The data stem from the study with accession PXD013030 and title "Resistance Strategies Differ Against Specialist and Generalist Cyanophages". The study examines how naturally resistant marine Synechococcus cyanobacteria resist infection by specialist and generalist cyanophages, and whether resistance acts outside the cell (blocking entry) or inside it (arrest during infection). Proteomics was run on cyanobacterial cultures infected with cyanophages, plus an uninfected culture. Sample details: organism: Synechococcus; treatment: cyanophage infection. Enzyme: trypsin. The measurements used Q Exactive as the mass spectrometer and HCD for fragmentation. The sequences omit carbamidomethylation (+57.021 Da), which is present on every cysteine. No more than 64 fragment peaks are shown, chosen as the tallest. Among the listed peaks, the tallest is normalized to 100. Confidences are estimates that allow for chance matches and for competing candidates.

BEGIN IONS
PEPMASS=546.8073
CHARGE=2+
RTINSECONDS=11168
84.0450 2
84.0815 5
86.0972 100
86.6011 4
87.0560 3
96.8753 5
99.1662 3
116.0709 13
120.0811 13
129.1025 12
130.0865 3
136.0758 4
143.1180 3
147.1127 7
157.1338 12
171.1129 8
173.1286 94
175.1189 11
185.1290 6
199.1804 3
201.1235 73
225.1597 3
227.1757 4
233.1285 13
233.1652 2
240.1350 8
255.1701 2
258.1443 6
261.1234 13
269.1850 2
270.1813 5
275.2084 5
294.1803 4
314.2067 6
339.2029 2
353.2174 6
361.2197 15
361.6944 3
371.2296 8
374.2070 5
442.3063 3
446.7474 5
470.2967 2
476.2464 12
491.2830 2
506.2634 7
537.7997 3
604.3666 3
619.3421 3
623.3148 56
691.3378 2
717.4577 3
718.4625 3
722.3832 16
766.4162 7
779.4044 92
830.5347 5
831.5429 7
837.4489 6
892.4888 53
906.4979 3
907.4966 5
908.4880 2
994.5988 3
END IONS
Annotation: 175.12 = y(1) +R, 361.22 = y(3) +SV, 476.25 = y(4) +D, 623.31 = y(5) +F, 722.38 = y(6) +V, 361.69 = y(6)^2, 779.40 = y(7) +G, 892.49 = y(8) +L, 446.75 = y(8)^2, 201.12 = b(2) +SL, 314.21 = b(3) +L, 371.23 = b(4) +G, 470.30 = b(5) +V, 353.22 = b(4)-H2O, 173.13 = a(2), 537.80 = precursor-H2O^2, 143.12 = int(LG-CO), 171.11 = int(LG), 199.18 = int(LL-CO), 227.18 = int(LL), 270.18 = int(LGV), 86.10 = immonium L/I, 120.08 = immonium F
Interpretation: SLLGVFDSVR 99%
Formula: C49H81N13O15
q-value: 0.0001
Order not shown by the fragments: S1-L2, S8-V9